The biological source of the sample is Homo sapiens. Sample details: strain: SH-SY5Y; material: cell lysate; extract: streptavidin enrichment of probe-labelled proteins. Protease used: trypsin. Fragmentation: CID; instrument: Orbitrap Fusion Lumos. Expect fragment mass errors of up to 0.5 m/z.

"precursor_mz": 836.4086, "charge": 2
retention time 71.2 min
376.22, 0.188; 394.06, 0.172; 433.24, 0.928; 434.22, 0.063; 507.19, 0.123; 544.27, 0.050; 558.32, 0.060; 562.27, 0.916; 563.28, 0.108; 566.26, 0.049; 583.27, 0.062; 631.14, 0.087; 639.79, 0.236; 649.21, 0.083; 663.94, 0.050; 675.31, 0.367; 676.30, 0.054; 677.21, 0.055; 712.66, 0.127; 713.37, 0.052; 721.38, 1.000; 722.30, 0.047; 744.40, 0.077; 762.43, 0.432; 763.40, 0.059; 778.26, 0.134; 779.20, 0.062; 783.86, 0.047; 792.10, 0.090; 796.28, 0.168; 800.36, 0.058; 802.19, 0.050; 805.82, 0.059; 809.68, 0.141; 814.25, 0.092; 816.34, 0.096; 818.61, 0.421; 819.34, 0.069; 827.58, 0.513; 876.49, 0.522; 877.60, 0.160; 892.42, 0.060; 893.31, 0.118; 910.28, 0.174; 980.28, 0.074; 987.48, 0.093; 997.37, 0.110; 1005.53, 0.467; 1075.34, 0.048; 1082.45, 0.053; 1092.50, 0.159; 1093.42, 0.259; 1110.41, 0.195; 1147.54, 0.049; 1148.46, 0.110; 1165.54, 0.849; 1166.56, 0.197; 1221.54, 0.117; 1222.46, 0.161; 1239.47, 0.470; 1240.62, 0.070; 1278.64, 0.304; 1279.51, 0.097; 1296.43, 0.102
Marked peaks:
- 376.22: y1 +K[+229.1629]
- 433.24: y2 +G
- 562.27: y3 +E
- 675.31: y4 +L
- 762.43: y5 +S
- 876.49: y6 +N
- 1005.53: y7 +E
- 1165.54: y8 +C[+57.0215]
- 583.27: y8++
- 1278.64: y9 +L
- 639.79: y9++
- 721.38: y10++ +Y
- 394.06: b3 +TEY
- 507.19: b4 +L
- 796.28: b6 +C[+57.0215]E
- 910.28: b7 +N
- 997.37: b8 +S
- 1110.41: b9 +L
- 1239.47: b10 +E
- 1296.43: b11 +G
- 544.27: y3-H2O
- 744.40: y5-H2O
- 987.48: y7-H2O
- 1147.54: y8-H2O
- 1148.46: y8-NH3
- 649.21: b5-H2O
- 778.26: b6-H2O
- 892.42: b7-H2O
- 893.31: b7-NH3
- 980.28: b8-NH3
- 1092.50: b9-H2O
- 1093.42: b9-NH3
- 1221.54: b10-H2O
- 1222.46: b10-NH3
- 1082.45: a9
- 827.58: prec-H2O++
- 434.22: y2 isotope
- 563.28: y3 isotope
- 676.30: y4 isotope
- 763.40: y5 isotope
- 779.20: b6-H2O isotope
- 877.60: y6 isotope
- 1166.56: y8 isotope
- 1240.62: b10 isotope
Match: TEYLC[+57.0215]ENSLEGK[+229.1629] (confidence 0.99)
Modified residues: carbamidomethylation on C5 and a TMT 6/10/11-plex tag on K12; Formula: C68[13C]4H115N16[15N]O26S; Calculated mass: 1670.8024 Da; Share of listed intensity explained: 86%; Protein: Vezatin (VEZT, Q9HBM0); Position in protein: 661-672; Organism: Homo sapiens; Neutral mass: 1670.803 Da; Order not fixed by the main ion series: T1-E2